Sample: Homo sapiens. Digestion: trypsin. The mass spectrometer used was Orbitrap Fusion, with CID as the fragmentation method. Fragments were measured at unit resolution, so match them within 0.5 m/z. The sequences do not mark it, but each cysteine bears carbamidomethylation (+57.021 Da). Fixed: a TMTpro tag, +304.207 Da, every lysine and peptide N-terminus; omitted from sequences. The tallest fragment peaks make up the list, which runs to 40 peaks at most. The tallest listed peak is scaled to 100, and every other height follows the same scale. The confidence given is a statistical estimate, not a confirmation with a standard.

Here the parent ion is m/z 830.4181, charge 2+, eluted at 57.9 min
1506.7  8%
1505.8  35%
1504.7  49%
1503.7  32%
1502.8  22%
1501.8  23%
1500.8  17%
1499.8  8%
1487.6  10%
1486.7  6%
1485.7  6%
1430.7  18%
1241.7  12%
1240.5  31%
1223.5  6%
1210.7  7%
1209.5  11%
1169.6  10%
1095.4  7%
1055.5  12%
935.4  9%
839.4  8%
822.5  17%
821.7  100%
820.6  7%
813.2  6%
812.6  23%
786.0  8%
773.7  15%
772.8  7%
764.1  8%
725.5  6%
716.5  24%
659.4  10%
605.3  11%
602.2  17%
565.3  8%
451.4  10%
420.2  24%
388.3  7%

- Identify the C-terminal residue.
  Lysine, symbol K.

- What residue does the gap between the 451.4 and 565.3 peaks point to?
  They sit 113.9 apart, and that matches asparagine (N) (residue mass 114.0).

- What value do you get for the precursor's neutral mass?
  From (m/z − 1.00728) × 2 we get 1658.822 Da.

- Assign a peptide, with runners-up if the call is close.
  DANSENCNK, probability 99%

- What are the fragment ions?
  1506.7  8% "none"
1505.8  35% "none"
1504.7  49% "none"
1503.7  32% "none"
1502.8  22% "none"
1501.8  23% "none"
1500.8  17% "none"
1499.8  8% "none"
1487.6  10% "none"
1486.7  6% "none"
1485.7  6% "none"
1430.7  18% "none"
1241.7  12% "y8+i"
1240.5  31% "y8"
1223.5  6% "y8-NH3"
1210.7  7% "b8+i"
1209.5  11% "b8"
1169.6  10% "y7"
1095.4  7% "b7"
1055.5  12% "y6"
935.4  9% "b6"
839.4  8% "y4"
822.5  17% "none"
821.7  100% "precursor-H2O²⁺"
820.6  7% "none"
813.2  6% "none"
812.6  23% "none"
786.0  8% "none"
773.7  15% "none"
772.8  7% "none"
764.1  8% "none"
725.5  6% "y3"
716.5  24% "none"
659.4  10% "none"
605.3  11% "b3"
602.2  17% "none"
565.3  8% "y2"
451.4  10% "y1"
420.2  24% "b1"
388.3  7% "none"

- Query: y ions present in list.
  y1, y2, y3, y4, y6, y7 and y8.